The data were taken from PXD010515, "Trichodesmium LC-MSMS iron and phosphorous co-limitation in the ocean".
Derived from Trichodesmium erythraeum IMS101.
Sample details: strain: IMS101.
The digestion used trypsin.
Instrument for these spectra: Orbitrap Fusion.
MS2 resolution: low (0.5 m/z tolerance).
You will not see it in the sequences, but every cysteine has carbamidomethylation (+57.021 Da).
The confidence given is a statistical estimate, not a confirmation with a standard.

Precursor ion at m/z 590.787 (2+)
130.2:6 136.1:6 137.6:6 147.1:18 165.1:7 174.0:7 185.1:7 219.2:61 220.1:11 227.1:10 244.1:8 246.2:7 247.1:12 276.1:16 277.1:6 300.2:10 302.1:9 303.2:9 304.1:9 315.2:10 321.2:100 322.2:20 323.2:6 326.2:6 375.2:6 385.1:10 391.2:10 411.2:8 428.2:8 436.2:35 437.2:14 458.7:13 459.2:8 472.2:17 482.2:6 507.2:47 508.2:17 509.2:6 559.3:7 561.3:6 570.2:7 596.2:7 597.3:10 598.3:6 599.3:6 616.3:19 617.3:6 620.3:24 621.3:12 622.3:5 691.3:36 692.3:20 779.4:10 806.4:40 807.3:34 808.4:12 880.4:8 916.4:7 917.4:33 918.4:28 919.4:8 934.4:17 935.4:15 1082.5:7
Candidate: ASSSRAGGSSSAR
Reliability: 99%
PTMs: none
Elemental formula: C43H77N19O20
Monoisotopic mass: 1179.5592 Da
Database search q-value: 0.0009
Neutral mass: 1179.559 Da
Order not fixed by the main ion series: A1-R5, S9-R13
Annotated peaks:
y5+: 507.2
y7+: 621.3
y8+: 692.3
b7+: 617.3
y7-H2O++: 302.1
b5-NH3+: 472.2
b11-H2O+: 917.4
y3-H2O+ or b4-H2O+: 315.2
y5+ M+1: 508.2
y7+ M+1: 622.3